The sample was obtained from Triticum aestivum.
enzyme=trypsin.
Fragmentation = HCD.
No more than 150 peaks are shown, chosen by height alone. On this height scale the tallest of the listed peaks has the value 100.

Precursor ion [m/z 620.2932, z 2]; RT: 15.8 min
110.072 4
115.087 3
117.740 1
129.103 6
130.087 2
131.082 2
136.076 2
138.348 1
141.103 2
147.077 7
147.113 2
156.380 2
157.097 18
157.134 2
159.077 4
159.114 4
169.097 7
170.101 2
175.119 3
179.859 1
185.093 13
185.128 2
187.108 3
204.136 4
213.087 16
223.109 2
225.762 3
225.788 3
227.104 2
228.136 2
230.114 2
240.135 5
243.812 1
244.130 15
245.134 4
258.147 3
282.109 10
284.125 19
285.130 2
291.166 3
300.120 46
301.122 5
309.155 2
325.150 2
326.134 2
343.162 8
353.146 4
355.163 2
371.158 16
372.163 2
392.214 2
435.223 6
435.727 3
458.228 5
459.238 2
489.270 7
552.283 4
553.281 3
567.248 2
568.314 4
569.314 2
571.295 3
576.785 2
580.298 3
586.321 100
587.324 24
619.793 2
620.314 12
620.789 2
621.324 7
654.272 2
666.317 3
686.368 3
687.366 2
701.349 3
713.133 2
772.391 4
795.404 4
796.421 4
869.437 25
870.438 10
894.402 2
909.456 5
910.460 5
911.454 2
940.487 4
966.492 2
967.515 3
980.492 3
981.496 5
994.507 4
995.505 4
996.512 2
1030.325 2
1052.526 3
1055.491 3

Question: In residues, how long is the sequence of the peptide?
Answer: The peptide has 13 residues.

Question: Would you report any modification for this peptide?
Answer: No, none to report.

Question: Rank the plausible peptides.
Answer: SPDAPADPPTSGK
Estimated probability: 99%
Close rivals: -

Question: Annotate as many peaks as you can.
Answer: 129.103 y1-H2O, 130.087 y1-NH3, 141.103 internal AP-CO, 147.113 y1, 157.097 a2, 169.097 internal AP, 170.101 internal AP isotope, 185.093 b2, 187.108 y2-NH3, 204.136 y2, 213.087 internal PD, 240.135 internal APA, 282.109 b3-H2O, 284.125 internal PDA, 285.130 internal PDA isotope, 291.166 y3, 300.120 b3, 301.122 b3 isotope, 343.162 a4, 353.146 b4-H2O, 355.163 internal DAPA, 371.158 b4, 372.163 b4 isotope, 392.214 y4, 435.223 y9++, 435.727 y9++ isotope, 489.270 y5, 568.314 y6-H2O, 569.314 y6-H2O isotope, 576.785 y12++, 586.321 y6, 587.324 y6 isotope, 654.272 b7, 701.349 y7, 772.391 y8, 869.437 y9, 870.438 y9 isotope, 940.487 y10, 1055.491 y11

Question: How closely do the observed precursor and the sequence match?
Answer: The theoretical m/z is 620.2962, which gives an error of -4.9 ppm.

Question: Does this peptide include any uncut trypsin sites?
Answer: The peptide contains none.

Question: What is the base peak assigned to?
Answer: The signal at m/z 586.321 is annotated y6: the last 6 residues (PPTSGK), charge 1+.